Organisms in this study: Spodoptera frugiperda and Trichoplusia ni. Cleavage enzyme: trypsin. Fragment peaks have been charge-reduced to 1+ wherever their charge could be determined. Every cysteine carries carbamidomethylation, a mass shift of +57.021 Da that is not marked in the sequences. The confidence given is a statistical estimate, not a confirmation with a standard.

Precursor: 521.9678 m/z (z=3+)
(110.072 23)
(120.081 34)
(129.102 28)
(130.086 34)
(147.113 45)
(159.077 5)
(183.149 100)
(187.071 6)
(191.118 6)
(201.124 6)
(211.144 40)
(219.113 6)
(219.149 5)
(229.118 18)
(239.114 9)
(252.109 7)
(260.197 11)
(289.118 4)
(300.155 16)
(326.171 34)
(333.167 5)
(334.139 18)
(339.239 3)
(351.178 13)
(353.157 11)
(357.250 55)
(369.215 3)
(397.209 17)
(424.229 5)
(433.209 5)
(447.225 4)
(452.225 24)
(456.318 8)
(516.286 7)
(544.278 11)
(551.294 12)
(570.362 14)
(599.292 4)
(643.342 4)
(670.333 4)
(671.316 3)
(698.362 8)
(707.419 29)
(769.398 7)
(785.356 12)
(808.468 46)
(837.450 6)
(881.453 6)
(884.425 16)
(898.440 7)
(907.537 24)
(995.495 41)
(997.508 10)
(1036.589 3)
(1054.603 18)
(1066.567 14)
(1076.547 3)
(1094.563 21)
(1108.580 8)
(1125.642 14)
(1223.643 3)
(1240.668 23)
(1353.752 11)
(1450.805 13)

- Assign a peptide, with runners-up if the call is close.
  LPLDAFVTHNVPLK
Confidence: confident, 99%
Competing matches: -

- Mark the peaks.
  183.15 = a2, 357.25 = y3, 808.47 = y7, 147.11 = y1, 211.14 = b2, 130.09 = y1-NH3, 120.08 = immonium F, 326.17 = internal PLD, 707.42 = y6, 129.10 = y1-H2O, 452.23 = internal VTHN, 907.54 = y8, 110.07 = immonium H, 1240.67 = y11, 334.14 = internal DAF, 1054.60 = y9, 229.12 = internal LD, 397.21 = internal PLDA, 300.16 = internal LDA, 1125.64 = y10, 570.36 = y5, 1450.81 = y13, 351.18 = internal HNV, 353.16 = internal THN, 1353.75 = y12, 260.20 = y2, 544.28 = internal PLDAF, 239.11 = internal TH, 1108.58 = b10, 456.32 = y4, 252.11 = internal HN, 201.12 = internal VT, 219.11 = internal AF, 191.12 = internal AF-CO, 187.07 = internal DA, 433.21 = internal DAFV, 159.08 = internal DA-CO, 643.34 = internal PLDAFV, 447.23 = internal LDAF, 1223.64 = y11-NH3, 339.24 = y3-H2O, 1036.59 = y9-H2O

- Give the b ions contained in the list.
  b2 and b10.